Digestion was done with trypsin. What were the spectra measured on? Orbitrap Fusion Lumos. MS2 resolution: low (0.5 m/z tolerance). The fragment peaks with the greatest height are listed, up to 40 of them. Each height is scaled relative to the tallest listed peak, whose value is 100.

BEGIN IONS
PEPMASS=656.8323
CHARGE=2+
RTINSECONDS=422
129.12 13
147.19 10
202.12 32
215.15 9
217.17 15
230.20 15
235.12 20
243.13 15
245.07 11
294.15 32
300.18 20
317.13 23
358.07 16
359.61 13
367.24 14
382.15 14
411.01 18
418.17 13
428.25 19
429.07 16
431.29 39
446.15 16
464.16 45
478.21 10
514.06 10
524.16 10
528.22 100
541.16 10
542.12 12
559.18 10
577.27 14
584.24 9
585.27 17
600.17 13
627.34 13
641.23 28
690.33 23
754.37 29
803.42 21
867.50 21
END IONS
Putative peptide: SNDELLLPHM[Oxidation]K
Chance of being right: 0.99
Mods: oxidation on M10
Formula: C56H93N15O19S
Calculated monoisotopic mass: 1311.6493 Da
Explained intensity: 50%
Precursor neutral mass: 1311.650 Da
Interpreted peaks:
147.19: y1 +K
294.15: y2 +M[Oxidation]
431.29: y3 +H
528.22: y4 +P
641.23: y5 +L
754.37: y6 +L
867.50: y7 +L
202.12: b2 +SN
317.13: b3 +D
446.15: b4 +E
559.18: b5 +L
129.12: y1-H2O
541.16: b5-H2O
542.12: b5-NH3
418.17: a4